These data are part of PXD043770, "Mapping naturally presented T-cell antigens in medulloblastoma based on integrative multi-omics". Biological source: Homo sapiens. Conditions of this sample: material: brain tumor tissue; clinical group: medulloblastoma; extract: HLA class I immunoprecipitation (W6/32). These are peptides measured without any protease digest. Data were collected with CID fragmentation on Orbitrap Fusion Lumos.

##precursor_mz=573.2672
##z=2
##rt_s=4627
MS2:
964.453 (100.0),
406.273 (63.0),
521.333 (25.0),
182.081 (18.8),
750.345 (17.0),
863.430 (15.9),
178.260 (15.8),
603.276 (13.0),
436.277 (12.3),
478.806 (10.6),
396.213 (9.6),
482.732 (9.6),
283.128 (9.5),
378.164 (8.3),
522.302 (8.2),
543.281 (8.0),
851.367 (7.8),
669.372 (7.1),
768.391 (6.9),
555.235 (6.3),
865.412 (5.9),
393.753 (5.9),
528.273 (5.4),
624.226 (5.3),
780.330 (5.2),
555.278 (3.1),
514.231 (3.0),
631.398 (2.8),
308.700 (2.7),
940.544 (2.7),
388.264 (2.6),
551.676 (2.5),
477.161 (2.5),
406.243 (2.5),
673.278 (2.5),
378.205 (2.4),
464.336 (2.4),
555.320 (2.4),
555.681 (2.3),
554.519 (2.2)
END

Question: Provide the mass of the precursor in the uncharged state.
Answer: Applying (m/z − 1.00728) × 2 yields 1144.520 Da.

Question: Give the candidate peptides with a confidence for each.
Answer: (-17.03)-QSDYFRALY
Posterior probability: 99%

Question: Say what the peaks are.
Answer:
- y1, 182.081
- b4, 477.161
- b8 2+, 482.732
- y4, 522.302
- b5, 624.226
- y5, 669.372
- b6, 780.330
- b7, 851.367
- b8, 964.453
Probably mixed in: YVDPQFLTY [z=2] - y2 283.128, b3 378.164, y3 396.213, y4 543.281, b5 603.276, b6 750.345, y6 768.391, b7 863.430